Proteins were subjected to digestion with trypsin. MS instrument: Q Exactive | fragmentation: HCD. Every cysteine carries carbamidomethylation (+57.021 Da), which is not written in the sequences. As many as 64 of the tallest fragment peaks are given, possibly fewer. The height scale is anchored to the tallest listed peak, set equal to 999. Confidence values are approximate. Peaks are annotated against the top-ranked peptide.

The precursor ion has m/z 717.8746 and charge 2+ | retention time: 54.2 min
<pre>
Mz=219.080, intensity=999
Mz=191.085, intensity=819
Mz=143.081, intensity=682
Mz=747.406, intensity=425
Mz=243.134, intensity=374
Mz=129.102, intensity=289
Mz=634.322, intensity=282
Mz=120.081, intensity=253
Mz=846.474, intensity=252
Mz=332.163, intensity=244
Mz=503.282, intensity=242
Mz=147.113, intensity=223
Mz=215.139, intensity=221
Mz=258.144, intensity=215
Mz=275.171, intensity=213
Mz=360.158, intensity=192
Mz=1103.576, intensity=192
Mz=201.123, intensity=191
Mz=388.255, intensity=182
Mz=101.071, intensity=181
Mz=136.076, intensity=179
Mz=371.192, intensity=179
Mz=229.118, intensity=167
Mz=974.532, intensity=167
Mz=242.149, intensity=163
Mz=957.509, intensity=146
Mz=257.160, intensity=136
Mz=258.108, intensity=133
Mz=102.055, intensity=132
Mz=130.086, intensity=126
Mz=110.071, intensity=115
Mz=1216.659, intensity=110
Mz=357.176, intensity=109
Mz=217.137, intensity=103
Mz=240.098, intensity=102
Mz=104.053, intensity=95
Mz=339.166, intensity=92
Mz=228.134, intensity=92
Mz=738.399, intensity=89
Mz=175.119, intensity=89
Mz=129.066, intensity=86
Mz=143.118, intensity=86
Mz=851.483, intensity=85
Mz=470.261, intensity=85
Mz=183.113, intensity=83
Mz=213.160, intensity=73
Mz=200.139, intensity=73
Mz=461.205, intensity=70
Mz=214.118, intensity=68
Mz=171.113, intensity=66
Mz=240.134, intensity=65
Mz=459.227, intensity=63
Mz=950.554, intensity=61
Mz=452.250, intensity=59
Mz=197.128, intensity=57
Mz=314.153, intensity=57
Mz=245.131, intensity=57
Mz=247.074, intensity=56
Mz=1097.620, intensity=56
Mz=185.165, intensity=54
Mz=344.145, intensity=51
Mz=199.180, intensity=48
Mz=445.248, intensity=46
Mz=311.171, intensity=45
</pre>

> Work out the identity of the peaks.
[(101.071, "immonium Q"), (102.055, "immonium E"), (104.053, "immonium M"), (129.102, "y1-H2O+"), (130.086, "y1-NH3+"), (147.113, "y1+"), (185.165, "internal VL-CO"), (191.085, "a2+"), (200.139, "internal QV-CO"), (201.123, "internal DI-CO"), (213.160, "internal VL"), (215.139, "internal LE-CO"), (217.137, "internal ML-CO"), (219.080, "b2+"), (228.134, "internal QV"), (229.118, "internal DI"), (240.098, "internal EQ-H2O"), (243.134, "internal LE"), (245.131, "internal ML"), (247.074, "internal MD"), (257.160, "y2-H2O+"), (258.108, "internal EQ"), (258.144, "y2-NH3+"), (275.171, "y2+"), (314.153, "b3-H2O+"), (332.163, "b3+"), (339.166, "internal EQV-H2O"), (357.176, "internal EQV"), (360.158, "internal LMD"), (388.255, "y3+"), (459.227, "internal VLMD"), (461.205, "b4+"), (503.282, "y4+"), (634.322, "y5+"), (747.406, "y6+"), (846.474, "y7+"), (957.509, "y8-NH3+"), (974.532, "y8+"), (1103.576, "y9+"), (1216.659, "y10+")]

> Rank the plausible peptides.
1. SMLEQVLMDIQK (99%)
Likely co-fragmented peptide: AGLEVEDIDLFVLHQANLR [z=3] - b2+ 129.066, y1+ 175.119, b3+ 242.149, b4+ 371.192, b5+ 470.261, y6+ 738.399, y7+ 851.483, y8+ 950.554, y9+ 1097.620